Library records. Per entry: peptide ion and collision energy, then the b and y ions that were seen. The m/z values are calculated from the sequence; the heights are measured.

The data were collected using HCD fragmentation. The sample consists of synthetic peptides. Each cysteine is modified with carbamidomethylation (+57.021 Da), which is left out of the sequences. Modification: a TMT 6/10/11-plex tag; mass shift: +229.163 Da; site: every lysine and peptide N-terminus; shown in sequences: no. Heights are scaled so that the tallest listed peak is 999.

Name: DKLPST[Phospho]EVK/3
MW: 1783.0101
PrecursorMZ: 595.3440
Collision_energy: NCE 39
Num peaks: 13
345.197 360 b1
351.731 480 b2^2+
376.276 679 y1
408.273 999 b3^2+
456.800 220 b4^2+
475.344 380 y2
485.246 30 y6^2+
500.316 310 b5^2+
604.387 390 y3
702.455 130 b2
720.417 80 y8^2+
815.539 140 b3
969.486 30 y6

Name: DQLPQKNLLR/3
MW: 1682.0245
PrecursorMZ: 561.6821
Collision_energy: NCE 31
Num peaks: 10
175.119 999 y1
345.197 400 b1
473.256 400 b2
549.353 400 y7^2+
584.858 200 b6^2+
586.340 599 b3
641.880 400 b7^2+
669.925 599 y9^2+
698.422 599 b8^2+
754.964 799 b9^2+

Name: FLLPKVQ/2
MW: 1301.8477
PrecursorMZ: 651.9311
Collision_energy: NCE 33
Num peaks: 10
147.076 30 y1
246.145 10 y2
377.239 390 b1
490.323 480 b2
529.362 320 b5^2+
578.897 629 b6^2+
603.403 829 y3
700.456 999 y4
813.540 250 y5
926.624 180 y6

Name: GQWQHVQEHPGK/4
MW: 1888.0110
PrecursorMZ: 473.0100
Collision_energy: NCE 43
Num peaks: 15
265.679 280 y3^2+
287.192 60 b1
334.208 20 y4^2+
376.276 240 y1
415.250 450 b2
433.297 999 y2
433.727 300 b5^2+
483.261 70 b6^2+
530.350 500 y3
547.291 50 b7^2+
601.330 160 b3
611.812 10 b8^2+
729.388 280 b4
866.447 50 b5
965.515 10 b6

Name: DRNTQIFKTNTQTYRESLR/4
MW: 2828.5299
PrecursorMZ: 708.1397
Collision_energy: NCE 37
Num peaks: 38
175.119 999 y1
251.153 109 b2^2+
288.203 62 y2
308.174 62 b3^2+
330.693 31 y5^2+
345.197 250 b1
358.698 78 b4^2+
375.235 265 y3
412.225 78 y6^2+
422.727 187 b5^2+
462.749 47 y7^2+
479.269 94 b6^2+
487.957 16 b8^3+
501.298 62 b2
504.278 156 y4
526.778 47 y8^2+
552.804 62 b7^2+
559.654 62 b10^3+
593.337 31 b11^3+
615.341 31 b3
634.323 47 y10^2+
636.023 94 b12^3+
660.379 47 y5
684.847 62 y11^2+
705.390 31 y15^3+
716.389 47 b4
731.433 31 b8^2+
777.087 47 y17^3+
819.108 31 b16^3+
823.442 47 y6
829.121 47 y18^3+
844.447 94 b5
848.119 31 b17^3+
863.476 62 y12^2+
885.813 297 b18^3+
937.010 47 y13^2+
957.531 31 b6
1104.600 31 b7

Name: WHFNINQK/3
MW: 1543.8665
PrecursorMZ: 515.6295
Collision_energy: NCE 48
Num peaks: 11
277.158 380 b2^2+
350.692 70 b3^2+
376.276 370 y1
407.714 150 b4^2+
416.250 639 b1
504.334 170 y2
553.308 999 b2
618.377 180 y3
700.377 50 b3
731.461 30 y4
814.420 50 b4

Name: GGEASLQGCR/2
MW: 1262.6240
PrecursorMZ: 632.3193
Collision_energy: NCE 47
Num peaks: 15
175.119 769 y1
287.192 140 b1
335.150 70 y2
344.213 120 b2
392.171 180 y3
473.256 639 b3
520.230 110 y4
544.293 599 b4
631.325 999 b5
633.314 220 y5
720.346 60 y6
744.409 180 b6
791.383 180 y7
872.468 90 b7
929.489 50 b8

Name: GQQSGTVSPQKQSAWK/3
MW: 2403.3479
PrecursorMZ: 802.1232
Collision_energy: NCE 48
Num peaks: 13
287.192 999 b1
376.276 959 y1
415.250 929 b2
543.309 519 b3
562.355 380 y2
630.341 270 b4
633.392 150 y3
687.362 330 b5
720.424 210 y4
788.410 490 b6
848.483 80 y5
887.478 200 b7
974.510 190 b8

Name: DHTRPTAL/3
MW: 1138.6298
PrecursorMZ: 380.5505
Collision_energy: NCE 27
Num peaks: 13
132.102 400 y1
203.139 60 y2
241.632 70 b2^2+
292.156 20 b3^2+
345.197 120 b1
370.206 130 b4^2+
398.227 20 y7^2+
401.239 20 y4
418.732 20 b5^2+
469.256 519 b6^2+
504.775 999 b7^2+
557.341 40 y5
658.388 90 y6

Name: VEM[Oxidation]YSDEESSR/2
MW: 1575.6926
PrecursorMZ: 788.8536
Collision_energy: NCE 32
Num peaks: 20
175.119 250 y1
262.151 70 y2
329.239 400 b1
349.183 350 y3
458.281 370 b2
478.226 270 y4
605.317 100 b3
607.268 999 y5
722.295 70 y6
768.380 80 b4
809.327 100 y7
855.412 70 b5
970.439 400 b6
972.391 160 y8
1099.482 150 b7
1119.426 100 y9
1228.524 150 b8
1248.469 150 y10
1315.556 40 b9
1402.588 50 b10

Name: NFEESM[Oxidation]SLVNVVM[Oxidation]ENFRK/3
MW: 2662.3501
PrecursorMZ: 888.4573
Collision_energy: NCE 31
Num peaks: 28
344.213 856 b1
376.276 856 y1
397.248 714 y4^2+
461.769 143 y5^2+
491.282 571 b2
584.821 143 y7^2+
620.324 999 b3
634.355 143 y8^2+
691.377 428 y9^2+
740.911 143 y10^2+
749.367 999 b4
793.488 143 y4
797.453 285 y11^2+
836.399 428 b5
840.969 285 y12^2+
922.531 285 y5
958.003 285 y14^2+
983.434 285 b6
1022.524 143 y15^2+
1069.566 285 y6
1070.466 428 b7
1087.045 143 y16^2+
1160.579 285 y17^2+
1168.635 428 y7
1183.550 285 b8
1282.619 285 b9
1381.746 285 y9
1495.730 143 b11

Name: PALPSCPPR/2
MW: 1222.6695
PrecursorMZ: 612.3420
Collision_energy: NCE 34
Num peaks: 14
175.119 180 y1
272.172 30 y2
327.223 20 b1
369.224 290 y3
398.260 669 b2
511.344 999 b3
529.255 40 y4
608.397 10 b4
616.287 40 y5
695.429 120 b5
713.340 759 y6
826.424 150 y7
855.460 310 b6
897.461 110 y8

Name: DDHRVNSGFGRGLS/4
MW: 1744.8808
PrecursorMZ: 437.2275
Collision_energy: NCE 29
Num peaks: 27
106.050 200 y1
110.071 40 Imm-H
219.134 10 y2
251.800 30 b4^3+
299.145 20 b3^2+
318.677 90 y6^2+
322.837 200 b6^3+
345.197 180 b1
351.847 240 b7^3+
370.854 200 b8^3+
377.196 90 b4^2+
426.730 50 b5^2+
429.562 50 y12^3+
432.257 30 y4
460.224 460 b2
467.904 40 y13^3+
483.751 350 b6^2+
489.278 839 y5
490.918 60 b11^3+
509.925 250 b12^3+
527.267 170 b7^2+
547.620 240 b13^3+
555.778 999 b8^2+
575.310 50 y11^2+
636.346 360 y6
693.368 110 y7
780.400 20 y8

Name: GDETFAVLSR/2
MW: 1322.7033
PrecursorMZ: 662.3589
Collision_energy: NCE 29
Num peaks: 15
175.119 839 y1
287.192 80 b1
375.235 80 y3
402.219 819 b2
531.261 330 b3
545.341 60 y5
632.309 100 b4
779.377 270 b5
793.457 320 y7
850.414 789 b6
922.499 749 y8
949.483 999 b7
1037.526 100 y9
1062.567 569 b8
1149.599 470 b9